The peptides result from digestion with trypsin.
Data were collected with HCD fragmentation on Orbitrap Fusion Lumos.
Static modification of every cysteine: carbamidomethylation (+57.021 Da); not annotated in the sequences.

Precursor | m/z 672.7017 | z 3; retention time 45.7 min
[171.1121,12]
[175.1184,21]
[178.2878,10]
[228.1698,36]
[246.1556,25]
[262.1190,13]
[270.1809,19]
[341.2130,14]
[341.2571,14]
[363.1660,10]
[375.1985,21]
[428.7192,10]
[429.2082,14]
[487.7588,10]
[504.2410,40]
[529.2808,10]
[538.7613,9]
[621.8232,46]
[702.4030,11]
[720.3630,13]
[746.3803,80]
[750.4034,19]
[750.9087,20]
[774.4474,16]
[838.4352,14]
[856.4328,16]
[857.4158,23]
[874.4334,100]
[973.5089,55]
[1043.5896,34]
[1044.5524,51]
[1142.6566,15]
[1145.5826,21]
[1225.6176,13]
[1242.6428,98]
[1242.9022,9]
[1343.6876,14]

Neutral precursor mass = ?
M = (m/z − 1.00728) × 3 = 2015.083 Da.

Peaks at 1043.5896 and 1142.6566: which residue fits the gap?
The interval measures 99.0670 and matches valine (V), residue mass 99.0684.

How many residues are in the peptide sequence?
17 residues in total.

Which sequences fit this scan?
VKIAFNTPTAVQK(gg)EEAR [99%]

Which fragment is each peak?
int(AV) (171.11); y_1 (175.12); b_2 (228.17); y_2 (246.16); int(FN) (262.12); b_3 (341.26); int(FNT) (363.17); y_3 (375.20); y_6-H2O++ (428.72); y_6-NH3++ (429.21); y_4 (504.24); y_10++ (621.82); y_12-H2O++ (720.36); y_5 (746.38); b_7 (774.45); y_14++ (838.44); y_6-H2O (856.43); y_6-NH3 (857.42); y_6 (874.43); y_7 (973.51); b_10 (1043.59); y_8 (1044.55); b_11 (1142.66); y_9 (1145.58); y_10-NH3 (1225.62); y_10 (1242.64); y_11 (1343.69)

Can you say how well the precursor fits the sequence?
Taking 672.7006 as the calculated m/z, the error equals +1.6 ppm.